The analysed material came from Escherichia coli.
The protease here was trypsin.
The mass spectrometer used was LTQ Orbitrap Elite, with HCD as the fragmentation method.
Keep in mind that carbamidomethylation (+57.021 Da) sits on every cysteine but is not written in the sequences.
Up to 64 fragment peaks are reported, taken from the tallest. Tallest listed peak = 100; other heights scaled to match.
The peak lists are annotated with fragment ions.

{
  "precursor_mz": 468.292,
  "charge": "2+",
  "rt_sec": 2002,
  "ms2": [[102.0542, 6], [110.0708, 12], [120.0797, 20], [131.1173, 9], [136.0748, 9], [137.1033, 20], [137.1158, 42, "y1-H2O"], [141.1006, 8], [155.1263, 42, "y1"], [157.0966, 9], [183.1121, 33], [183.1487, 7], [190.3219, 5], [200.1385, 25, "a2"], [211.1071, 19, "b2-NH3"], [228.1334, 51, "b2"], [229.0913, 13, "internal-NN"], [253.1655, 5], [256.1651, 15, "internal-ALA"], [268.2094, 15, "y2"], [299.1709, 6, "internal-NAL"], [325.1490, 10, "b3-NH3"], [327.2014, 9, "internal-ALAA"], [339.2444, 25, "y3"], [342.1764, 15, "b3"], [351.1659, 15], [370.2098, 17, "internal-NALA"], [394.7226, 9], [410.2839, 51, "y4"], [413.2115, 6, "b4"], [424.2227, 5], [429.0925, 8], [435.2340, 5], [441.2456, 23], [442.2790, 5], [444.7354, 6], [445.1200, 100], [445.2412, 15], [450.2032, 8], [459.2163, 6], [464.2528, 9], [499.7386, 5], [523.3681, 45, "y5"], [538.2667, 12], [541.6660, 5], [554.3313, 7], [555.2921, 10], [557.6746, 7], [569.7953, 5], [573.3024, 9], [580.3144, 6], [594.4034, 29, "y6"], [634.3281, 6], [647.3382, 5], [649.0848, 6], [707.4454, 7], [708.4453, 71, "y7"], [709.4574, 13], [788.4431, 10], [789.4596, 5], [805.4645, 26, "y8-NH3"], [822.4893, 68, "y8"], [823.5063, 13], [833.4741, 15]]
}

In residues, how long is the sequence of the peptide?
Peptide length = 9 residues.

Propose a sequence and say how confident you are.
#1 LNNALAAIK[Label:13C(6)15N(2)] (99%)

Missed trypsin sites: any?
No, none.

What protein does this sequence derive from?
ABC transporter arginine-binding protein 1 (artJ, P30860), residues 220 to 228.